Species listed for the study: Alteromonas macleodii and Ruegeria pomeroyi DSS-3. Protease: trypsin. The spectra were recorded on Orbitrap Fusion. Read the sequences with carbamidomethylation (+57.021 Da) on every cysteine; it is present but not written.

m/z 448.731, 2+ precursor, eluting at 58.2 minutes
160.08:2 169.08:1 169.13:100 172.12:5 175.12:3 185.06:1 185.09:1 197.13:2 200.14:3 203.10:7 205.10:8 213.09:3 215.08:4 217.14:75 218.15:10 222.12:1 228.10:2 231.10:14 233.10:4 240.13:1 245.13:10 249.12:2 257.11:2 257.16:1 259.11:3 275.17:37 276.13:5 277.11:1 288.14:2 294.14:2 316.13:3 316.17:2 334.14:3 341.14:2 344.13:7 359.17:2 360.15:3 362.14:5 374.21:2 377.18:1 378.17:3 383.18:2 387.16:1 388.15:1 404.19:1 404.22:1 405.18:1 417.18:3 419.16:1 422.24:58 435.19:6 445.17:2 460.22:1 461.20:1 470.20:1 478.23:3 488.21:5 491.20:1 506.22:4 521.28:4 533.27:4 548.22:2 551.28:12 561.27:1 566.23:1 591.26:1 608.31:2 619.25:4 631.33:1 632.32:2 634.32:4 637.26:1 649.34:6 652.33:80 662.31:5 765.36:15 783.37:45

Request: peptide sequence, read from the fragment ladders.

The 2+ precursor at m/z 448.731 corresponds to a neutral mass of 895.447 Da.

Beginning at water plus a proton (19.018), read the y ions from the C-terminus:
y2 218.15: +199.13 = a gap (could be A + K, in either order)
y3 275.17: +57.02 = G
y4 422.24: +147.07 = F
y5 551.28: +129.04 = E
y6 652.33: +101.05 = T
y7 783.37: +131.04 = M
MH+ - last y ion: 113.08 = L/I

The steps fix LMTEFG<199.13>, where a mass stands for residues that they leave open. Leu and Ile weigh the same, so both are written L.

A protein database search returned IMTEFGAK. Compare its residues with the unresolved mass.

199.13 Da is AK, whose residues add up to 199.132.
Calculated mass 895.447 Da; observed 895.447 Da.

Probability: 99%
Peak identities: y(2)-H2O = 200.14, internal TE-CO = 203.10, internal FG = 205.10, internal TE-H2O = 213.09, internal MT-H2O = 215.08, a(2) = 217.14, y(2) = 218.15, internal TE = 231.10, internal MT = 233.10, b(2) = 245.13, y(3)-H2O = 257.16, y(3) = 275.17, internal FGA = 276.13, internal EFG-H2O = 316.13, internal EFG = 334.14, internal MTE-H2O = 344.13, internal TEF-H2O = 360.15, internal MTE = 362.14, internal TEF = 378.17, y(7)-H2O++ = 383.18, internal EFGA = 405.18, y(4) = 422.24, internal TEFG = 435.19, y(5)-H2O = 533.27, y(5) = 551.28, y(6)-H2O = 634.32, y(6) = 652.33, y(7)-H2O = 765.36, y(7) = 783.37